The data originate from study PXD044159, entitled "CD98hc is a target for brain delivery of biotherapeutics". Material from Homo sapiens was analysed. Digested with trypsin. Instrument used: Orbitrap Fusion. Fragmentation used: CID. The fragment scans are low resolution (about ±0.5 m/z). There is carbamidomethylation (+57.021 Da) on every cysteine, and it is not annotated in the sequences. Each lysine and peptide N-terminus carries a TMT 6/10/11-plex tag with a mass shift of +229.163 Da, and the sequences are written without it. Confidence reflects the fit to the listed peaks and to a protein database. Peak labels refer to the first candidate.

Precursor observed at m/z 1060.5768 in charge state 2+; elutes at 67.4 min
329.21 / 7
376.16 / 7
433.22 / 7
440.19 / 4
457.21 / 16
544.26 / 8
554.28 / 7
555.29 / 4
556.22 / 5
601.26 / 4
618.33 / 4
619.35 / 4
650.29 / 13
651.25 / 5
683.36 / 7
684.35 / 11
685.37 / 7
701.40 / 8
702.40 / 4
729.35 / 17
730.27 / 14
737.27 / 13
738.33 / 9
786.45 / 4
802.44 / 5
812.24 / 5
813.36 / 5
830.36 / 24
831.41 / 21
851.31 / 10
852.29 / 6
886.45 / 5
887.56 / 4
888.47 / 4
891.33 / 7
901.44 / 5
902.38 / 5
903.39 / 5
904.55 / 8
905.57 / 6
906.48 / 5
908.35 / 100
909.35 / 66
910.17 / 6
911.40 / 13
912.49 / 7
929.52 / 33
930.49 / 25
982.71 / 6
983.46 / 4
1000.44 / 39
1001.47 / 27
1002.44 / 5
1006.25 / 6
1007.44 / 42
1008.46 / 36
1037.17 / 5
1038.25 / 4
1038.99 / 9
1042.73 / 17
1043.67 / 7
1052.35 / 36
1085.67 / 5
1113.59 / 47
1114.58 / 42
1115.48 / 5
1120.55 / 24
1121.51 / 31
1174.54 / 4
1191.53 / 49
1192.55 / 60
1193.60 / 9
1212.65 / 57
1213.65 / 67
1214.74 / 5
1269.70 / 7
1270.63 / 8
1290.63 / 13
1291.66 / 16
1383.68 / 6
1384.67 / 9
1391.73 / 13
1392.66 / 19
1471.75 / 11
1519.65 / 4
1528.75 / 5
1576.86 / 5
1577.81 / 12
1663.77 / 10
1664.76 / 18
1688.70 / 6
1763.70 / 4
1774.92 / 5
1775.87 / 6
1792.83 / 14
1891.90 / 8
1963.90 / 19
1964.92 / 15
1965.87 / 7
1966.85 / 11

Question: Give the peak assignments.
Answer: [(376.16, "y1"), (433.22, "y2"), (650.29, "y4"), (737.27, "y5"), (851.31, "y6"), (908.35, "y7"), (1007.44, "y8"), (1120.55, "y9"), (1191.53, "y10"), (1290.63, "y11"), (1391.73, "y12"), (1519.65, "y13"), (1576.86, "y14"), (1663.77, "y15"), (329.21, "b1"), (457.21, "b2"), (544.26, "b3"), (601.26, "b4"), (729.35, "b5"), (830.36, "b6"), (929.52, "b7"), (1000.44, "b8"), (1113.59, "b9"), (1212.65, "b10"), (1269.70, "b11"), (1383.68, "b12"), (891.33, "y7-NH3"), (1174.54, "y10-NH3"), (1774.92, "y16-NH3"), (440.19, "b2-NH3"), (812.24, "b6-H2O"), (813.36, "b6-NH3"), (911.40, "b7-H2O"), (983.46, "b8-NH3"), (701.40, "a5"), (802.44, "a6"), (901.44, "a7"), (1085.67, "a9"), (1052.35, "precursor-NH3++"), (651.25, "y4 isotope"), (852.29, "y6 isotope"), (909.35, "y7 isotope"), (1001.47, "b8 isotope"), (1114.58, "b9 isotope"), (1775.87, "y16-NH3 isotope")]

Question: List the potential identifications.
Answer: VQSGQTVALVGNSGCGK
Estimated probability: 0.99